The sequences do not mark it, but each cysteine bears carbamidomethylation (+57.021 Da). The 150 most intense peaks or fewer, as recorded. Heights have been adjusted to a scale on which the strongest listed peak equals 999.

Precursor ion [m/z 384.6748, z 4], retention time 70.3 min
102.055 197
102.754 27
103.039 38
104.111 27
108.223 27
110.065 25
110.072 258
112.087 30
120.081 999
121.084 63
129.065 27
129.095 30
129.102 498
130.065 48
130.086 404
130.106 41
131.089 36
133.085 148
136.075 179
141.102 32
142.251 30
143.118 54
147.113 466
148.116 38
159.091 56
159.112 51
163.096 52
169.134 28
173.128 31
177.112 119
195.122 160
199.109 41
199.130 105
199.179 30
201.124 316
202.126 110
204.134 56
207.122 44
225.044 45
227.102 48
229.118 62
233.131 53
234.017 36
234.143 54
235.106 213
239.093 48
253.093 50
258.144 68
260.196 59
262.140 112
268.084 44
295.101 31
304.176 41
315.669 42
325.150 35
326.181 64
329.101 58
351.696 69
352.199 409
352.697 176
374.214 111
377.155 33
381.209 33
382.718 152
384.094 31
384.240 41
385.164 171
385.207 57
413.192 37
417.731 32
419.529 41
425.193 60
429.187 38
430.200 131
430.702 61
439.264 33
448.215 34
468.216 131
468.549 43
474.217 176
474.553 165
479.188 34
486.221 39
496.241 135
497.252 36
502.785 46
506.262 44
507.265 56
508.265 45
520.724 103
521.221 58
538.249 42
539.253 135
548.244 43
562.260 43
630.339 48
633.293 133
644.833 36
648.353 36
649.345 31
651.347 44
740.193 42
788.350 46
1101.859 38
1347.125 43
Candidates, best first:
1. N(deam)FREEPEHDFSK: 99%
Modified residues: deamidation on N1; Formula: C67H94N18O24; Matched intensity: 46%; From protein: Transforming acidic coiled-coil-containing protein 1 (TACC1, O75410); Position in protein: 134-145; Taxon: Homo sapiens; Observed mass: 1534.670 Da
Marked peaks: 120.081 imm(F), 129.102 y1-H2O, 147.113 y1, 130.086 y1-NH3, 110.072 imm(H), 235.106 a2, 102.055 imm(E), 474.217 y11+++, 474.553 y11+++ M+1, 496.241 y4, 633.293 y5, 430.200 y7++, 520.724 b8++, 121.084 imm(F) M+1, 430.702 y7++ M+1, 425.193 y10+++, 521.221 b8++ M+1, 234.143 y2, 548.244 b4, 562.260 int(FREE), 130.106 y1-H2O M+1, 148.116 y1 M+1, 131.089 y1-NH3 M+1, 479.188 int(PEHD), 381.209 y3, 112.087 imm(R-NH3)

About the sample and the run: The origin of the sample is Homo sapiens. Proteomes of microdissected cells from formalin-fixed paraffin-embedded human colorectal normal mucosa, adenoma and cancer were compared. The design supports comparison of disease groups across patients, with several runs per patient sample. Experimental condition: material: colorectal tissue, microdissected cells (FFPE); clinical group: adenoma. The peptides come from proteins digested with trypsin. These are HCD spectra.